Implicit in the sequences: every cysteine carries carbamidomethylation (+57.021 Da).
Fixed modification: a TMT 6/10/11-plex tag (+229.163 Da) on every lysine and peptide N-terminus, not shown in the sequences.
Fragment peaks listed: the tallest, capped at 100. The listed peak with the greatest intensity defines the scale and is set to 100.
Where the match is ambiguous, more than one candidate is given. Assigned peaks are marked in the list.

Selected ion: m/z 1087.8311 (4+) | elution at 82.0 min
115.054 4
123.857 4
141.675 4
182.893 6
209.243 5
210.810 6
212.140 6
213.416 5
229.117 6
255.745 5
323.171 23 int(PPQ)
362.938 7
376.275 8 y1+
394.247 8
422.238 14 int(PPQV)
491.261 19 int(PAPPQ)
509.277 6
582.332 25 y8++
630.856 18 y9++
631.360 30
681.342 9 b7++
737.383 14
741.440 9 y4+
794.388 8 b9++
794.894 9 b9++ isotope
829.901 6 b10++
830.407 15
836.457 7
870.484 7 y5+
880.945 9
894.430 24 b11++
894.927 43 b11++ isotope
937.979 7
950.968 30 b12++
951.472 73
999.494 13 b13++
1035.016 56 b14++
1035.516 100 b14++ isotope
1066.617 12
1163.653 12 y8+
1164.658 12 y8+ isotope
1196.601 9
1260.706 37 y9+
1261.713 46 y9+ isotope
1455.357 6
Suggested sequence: EEEEEKEPEAELPAPPQVSVEVALPPPVEHEVK (0.90)
Formula: C186[13C]12H314N41[15N]3O64 | Precursor mass error: -0.7 ppm | Explained intensity: 68% | Backbone bonds with an ion: 12 of 32 | From protein: Apoptotic chromatin condensation inducer in the nucleus (Acin1, Q9JIX8) | Species: Mus musculus

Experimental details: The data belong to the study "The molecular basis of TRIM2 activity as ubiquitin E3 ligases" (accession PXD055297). The study's record names Homo sapiens and Mus musculus. Conditions of this sample: method: TMT isobaric labelling, high pH reversed-phase fractionation, nanoLC-MS/MS DDA; fraction: fraction 7. The protease here was trypsin. Method used for fragmentation: HCD.